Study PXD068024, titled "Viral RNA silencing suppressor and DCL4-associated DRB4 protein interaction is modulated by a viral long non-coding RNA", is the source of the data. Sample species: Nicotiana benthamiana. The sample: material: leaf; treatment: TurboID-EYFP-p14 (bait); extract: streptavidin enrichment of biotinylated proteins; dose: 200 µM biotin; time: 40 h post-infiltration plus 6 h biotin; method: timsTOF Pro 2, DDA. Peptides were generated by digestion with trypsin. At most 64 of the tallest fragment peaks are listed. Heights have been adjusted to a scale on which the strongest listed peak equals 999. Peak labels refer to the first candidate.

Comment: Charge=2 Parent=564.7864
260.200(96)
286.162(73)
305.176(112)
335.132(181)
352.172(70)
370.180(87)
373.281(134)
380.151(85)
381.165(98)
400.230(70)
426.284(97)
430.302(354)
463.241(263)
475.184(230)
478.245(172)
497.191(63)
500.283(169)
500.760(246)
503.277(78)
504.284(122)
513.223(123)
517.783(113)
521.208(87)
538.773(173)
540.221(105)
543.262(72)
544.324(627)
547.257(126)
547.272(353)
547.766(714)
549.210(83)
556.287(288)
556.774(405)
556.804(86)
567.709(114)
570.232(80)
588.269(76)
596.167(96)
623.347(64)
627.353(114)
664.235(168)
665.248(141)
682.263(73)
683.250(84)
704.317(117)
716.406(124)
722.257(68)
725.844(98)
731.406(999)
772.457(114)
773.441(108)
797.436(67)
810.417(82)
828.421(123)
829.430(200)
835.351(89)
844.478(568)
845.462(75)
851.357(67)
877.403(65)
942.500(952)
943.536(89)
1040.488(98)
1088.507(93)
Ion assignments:
- 260.20: y2 +LK
- 373.28: y3 +L
- 430.30: y4 +G
- 731.41: y6 +WD
- 845.46: y7 +N
- 942.50: y8 +P
- 828.42: y7-NH3
- 463.24: y8-NH3(2+)
- 380.15: b4-H2O
- 851.36: b8-H2O
- 570.23: internal PNWDG
Match: EGPNWDGLLK
Est. probability: 0.99
Alternatives: nothing close
Mods: none
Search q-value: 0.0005